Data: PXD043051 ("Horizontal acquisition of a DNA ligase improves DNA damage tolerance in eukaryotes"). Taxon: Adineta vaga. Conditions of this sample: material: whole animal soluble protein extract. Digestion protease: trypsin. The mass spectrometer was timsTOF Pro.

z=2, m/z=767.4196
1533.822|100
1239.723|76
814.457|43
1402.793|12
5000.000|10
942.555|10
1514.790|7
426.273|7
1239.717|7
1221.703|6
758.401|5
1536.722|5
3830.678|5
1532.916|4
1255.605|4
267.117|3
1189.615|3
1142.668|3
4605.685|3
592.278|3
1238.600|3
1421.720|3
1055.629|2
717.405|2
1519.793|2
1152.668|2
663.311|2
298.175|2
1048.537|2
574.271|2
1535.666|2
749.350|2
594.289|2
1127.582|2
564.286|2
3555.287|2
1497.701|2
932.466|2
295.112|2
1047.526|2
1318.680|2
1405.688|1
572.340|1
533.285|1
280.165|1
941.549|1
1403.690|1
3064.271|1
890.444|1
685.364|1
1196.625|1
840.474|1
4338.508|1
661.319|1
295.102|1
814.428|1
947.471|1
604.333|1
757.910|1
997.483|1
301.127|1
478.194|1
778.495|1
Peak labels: 533.285 [y4] | 717.405 [y6 +LA] | 814.457 [y7 +P] | 942.555 [y8 +K] | 1055.629 [y9 +L] | 1142.668 [y10 +S] | 1239.723 [y11 +P] | 1402.793 [y12 +Y] | 295.112 [b2 +MY] | 592.278 [b5 +PSL] | 1221.703 [y11-H2O] | 574.271 [b5-H2O] | 267.117 [a2] | 564.286 [a5] | 1533.822 [p] | 280.165 [int(PSL-H2O)] | 298.175 [int(PSL)] | 426.273 [int(PSLK)]
Top candidate: MYPSLKPLAAWTR (prob. 99%)
PTMs: none
Theoretical neutral mass: 1532.8174 Da
Error: +4.8 ppm
Explained intensity: 72%
Backbone bonds with an ion: 8 of 12
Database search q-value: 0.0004
Neutral mass: 1532.825 Da